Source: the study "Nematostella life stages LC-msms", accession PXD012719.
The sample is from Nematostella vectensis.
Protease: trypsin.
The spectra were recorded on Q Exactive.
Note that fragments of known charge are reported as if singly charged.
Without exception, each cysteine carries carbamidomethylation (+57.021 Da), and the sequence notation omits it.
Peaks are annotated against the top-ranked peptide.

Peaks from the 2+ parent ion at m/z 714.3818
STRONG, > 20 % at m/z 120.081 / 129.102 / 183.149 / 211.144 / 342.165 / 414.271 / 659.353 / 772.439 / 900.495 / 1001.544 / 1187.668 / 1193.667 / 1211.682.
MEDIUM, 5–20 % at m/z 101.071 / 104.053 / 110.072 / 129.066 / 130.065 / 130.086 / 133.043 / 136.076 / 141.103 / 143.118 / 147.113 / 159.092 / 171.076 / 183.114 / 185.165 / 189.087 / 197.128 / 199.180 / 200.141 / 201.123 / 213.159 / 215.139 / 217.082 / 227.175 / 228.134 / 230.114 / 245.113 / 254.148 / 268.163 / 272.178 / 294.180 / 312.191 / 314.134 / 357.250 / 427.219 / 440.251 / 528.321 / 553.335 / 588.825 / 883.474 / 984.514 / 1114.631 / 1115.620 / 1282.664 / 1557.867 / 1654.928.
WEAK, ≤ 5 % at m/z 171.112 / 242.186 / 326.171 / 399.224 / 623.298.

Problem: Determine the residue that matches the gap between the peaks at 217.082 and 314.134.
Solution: The residue matching the gap of 97.052 is proline (P), residue mass 97.053.

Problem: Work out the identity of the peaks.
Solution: {"y1 +K": 147.113, "y3 +PI": 357.250, "y4 +G": 414.271, "y6 +MN": 659.353, "y7 +L": 772.439, "y8 +Q": 900.495, "y9 +T": 1001.544, "y10 +L": 1114.631, "y11 +P": 1211.682, "b2 +TD": 217.082, "b3 +P": 314.134, "b4 +L": 427.219, "y1-18": 129.102, "y1-17": 130.086, "y2-18": 242.186, "y8-17": 883.474, "y9-17": 984.514, "y11-18": 1193.667, "a2": 189.087, "a4": 399.224, "internal-PL-28": 183.149, "internal-LT-18": 197.128, "internal-PL": 211.144, "internal-LT": 215.139, "internal-TQ": 230.114, "internal-GPI": 268.163, "internal-PLT-18": 294.180, "internal-PLT": 312.191, "internal-DPL": 326.171, "internal-PLTQ": 440.251, "internal-PLTQL": 553.335, "imm(Q)": 101.071, "imm(M)": 104.053}

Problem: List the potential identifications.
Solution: TDPLTQLMNGPIK
Reliability: confident
Other candidates: none in contention

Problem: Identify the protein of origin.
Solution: Carboxypeptidase (NEMVEDRAFT_v1g136284, A7SX44), residues 267 to 279.

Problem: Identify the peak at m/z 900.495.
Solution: The annotation at m/z 900.495 is y8, which stands for the last 8 residues (QLMNGPIK), charge 1+.